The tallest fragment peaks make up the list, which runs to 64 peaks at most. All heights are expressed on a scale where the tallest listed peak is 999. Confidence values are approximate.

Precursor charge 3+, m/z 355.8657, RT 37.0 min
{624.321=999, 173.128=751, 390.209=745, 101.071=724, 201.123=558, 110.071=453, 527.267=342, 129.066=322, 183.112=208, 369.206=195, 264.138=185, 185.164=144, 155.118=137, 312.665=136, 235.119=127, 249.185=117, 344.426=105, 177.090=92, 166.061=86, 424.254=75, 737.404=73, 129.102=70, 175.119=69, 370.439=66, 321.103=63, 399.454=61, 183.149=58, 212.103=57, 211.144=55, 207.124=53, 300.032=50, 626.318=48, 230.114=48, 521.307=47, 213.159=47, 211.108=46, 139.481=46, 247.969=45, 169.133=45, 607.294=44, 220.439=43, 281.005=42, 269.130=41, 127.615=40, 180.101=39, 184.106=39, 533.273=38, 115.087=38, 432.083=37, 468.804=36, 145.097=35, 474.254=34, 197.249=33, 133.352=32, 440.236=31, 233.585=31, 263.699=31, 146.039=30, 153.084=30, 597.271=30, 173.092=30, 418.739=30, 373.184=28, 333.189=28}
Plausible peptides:
* GATVLPHGTGR (very high)
Modifications: none
Precursor mass error: +2.4 ppm
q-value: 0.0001
Protein: Large ribosomal subunit protein uL1 (rplA, P0A7L2)
Measured neutral mass: 1064.575 Da
Ion assignments:
{624.321=999 "y6", 173.128=751 "internal TV-CO", 390.209=745 "y4", 101.071=724 "a2", 201.123=558 "internal TV", 110.071=453 "H immonium", 527.267=342 "y5", 129.066=322 "b2", 183.112=208 "internal TV-H2O", 369.206=195 "y7++", 264.138=185 "y5++", 185.164=144 "internal VL-CO", 155.118=137 "?", 312.665=136 "y6++", 235.119=127 "internal PH", 249.185=117 "?", 344.426=105 "?", 177.090=92 "?", 166.061=86 "?", 424.254=75 "b5-H2O", 737.404=73 "y7", 129.102=70 "?", 175.119=69 "y1", 370.439=66 "?", 321.103=63 "?", 399.454=61 "?", 183.149=58 "internal LP-CO", 212.103=57 "b3-H2O", 211.144=55 "internal LP", 207.124=53 "internal PH-CO", 300.032=50 "?", 626.318=48 "?", 230.114=48 "b3", 521.307=47 "b6-H2O", 213.159=47 "internal VL", 211.108=46 "?", 139.481=46 "?", 247.969=45 "?", 169.133=45 "?", 607.294=44 "y6-NH3", 220.439=43 "?", 281.005=42 "?", 269.130=41 "?", 127.615=40 "?", 180.101=39 "?", 184.106=39 "?", 533.273=38 "?", 115.087=38 "?", 432.083=37 "?", 468.804=36 "?", 145.097=35 "internal AT-CO", 474.254=34 "?", 197.249=33 "?", 133.352=32 "?", 440.236=31 "?", 233.585=31 "?", 263.699=31 "?", 146.039=30 "?", 153.084=30 "?", 597.271=30 "?", 173.092=30 "internal AT", 418.739=30 "y8++", 373.184=28 "y4-NH3", 333.189=28 "y3"}

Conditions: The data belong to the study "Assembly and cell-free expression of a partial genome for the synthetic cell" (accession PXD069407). The sample: material: cell-free expression reaction (PURE system); time: 16 h at 37 °C; extract: tryptic digest. The proteins had been digested by trypsin. Spectrometer: Q Exactive.